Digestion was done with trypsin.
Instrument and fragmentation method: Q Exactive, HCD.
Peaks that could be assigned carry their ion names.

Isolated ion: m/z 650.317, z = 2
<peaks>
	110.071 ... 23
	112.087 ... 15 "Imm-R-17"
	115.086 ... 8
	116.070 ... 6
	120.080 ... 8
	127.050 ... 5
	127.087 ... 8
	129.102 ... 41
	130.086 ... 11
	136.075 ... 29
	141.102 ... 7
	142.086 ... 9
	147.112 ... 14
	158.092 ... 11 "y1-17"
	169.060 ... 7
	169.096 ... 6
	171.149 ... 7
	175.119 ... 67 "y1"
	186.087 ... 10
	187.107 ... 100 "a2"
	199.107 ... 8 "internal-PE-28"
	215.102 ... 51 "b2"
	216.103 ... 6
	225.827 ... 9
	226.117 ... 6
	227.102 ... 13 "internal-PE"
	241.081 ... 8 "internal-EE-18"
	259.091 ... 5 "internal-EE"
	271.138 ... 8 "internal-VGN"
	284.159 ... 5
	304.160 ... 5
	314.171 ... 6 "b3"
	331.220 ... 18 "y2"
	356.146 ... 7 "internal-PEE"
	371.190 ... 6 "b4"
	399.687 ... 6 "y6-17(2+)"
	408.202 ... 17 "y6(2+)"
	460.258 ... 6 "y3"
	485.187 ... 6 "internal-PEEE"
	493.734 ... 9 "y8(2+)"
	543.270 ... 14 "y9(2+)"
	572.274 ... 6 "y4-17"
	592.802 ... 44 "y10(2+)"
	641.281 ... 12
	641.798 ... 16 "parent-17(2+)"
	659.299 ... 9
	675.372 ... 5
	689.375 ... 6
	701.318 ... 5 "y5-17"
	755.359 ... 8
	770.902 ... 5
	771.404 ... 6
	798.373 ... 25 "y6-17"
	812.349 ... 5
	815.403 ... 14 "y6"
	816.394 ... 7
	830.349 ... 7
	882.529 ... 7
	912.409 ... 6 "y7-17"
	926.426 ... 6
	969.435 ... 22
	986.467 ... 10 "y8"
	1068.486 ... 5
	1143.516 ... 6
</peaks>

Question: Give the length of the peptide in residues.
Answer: 11 residues in total.

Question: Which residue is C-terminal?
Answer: Residue: arginine (R).

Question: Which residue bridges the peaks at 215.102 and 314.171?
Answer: They sit 99.069 apart, and that matches valine (V) (residue mass 99.068).

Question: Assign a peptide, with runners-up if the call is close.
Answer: DVVGNPEEERR [near certain, 99%]

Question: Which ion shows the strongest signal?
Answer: Ion a2 is the peak at m/z 187.107: the first 2 residues (DV), charge 1+, minus CO.

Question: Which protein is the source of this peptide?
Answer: SWI/SNF-related matrix-associated actin-dependent regulator of chromatin subfamily D member 1 (SMARCD1, Q96GM5), residues 468 to 478.

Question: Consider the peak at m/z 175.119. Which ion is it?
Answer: The identity of the m/z 175.119 peak is y1: the last residue (R), charge 1+.